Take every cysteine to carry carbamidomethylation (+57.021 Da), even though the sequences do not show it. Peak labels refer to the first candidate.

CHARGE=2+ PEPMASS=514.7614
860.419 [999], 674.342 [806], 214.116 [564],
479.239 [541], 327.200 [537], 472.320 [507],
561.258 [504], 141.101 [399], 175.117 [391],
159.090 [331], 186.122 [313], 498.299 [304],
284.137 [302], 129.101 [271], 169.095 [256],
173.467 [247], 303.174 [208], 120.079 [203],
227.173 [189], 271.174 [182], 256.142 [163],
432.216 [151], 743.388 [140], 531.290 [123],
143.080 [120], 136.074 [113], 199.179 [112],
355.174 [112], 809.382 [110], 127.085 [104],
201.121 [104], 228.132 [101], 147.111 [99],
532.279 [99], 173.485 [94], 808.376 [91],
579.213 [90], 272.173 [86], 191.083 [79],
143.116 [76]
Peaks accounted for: y_1 175.117; y_2 303.174; y_3 432.216; y_4 561.258; y_5 674.342; y_6 860.419; y_7^2 479.239; b_2 169.095; b_3 355.174; a_2 141.101; int PW-28 256.142; int PW 284.137; imm. W 159.090
Best match: APWLEEQR
Est. probability: 99%
Modifications: none
Molecular formula: C46H69N13O14
Theoretical neutral mass: 1027.5087 Da
Precursor mass error: -0.4 ppm
Intensity explained: 51%
Backbone bonds with an ion: 7 of 7
Measured neutral mass: 1027.508 Da

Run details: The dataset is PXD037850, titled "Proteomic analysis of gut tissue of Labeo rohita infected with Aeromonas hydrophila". Taxonomy: Labeo rohita. Recorded for this sample: material: intestine tissue; treatment: vehicle (PBS injection); time: 48 hours post infection. Protein cleavage by trypsin. Peptides were fragmented with HCD and the spectra were recorded on Orbitrap Fusion.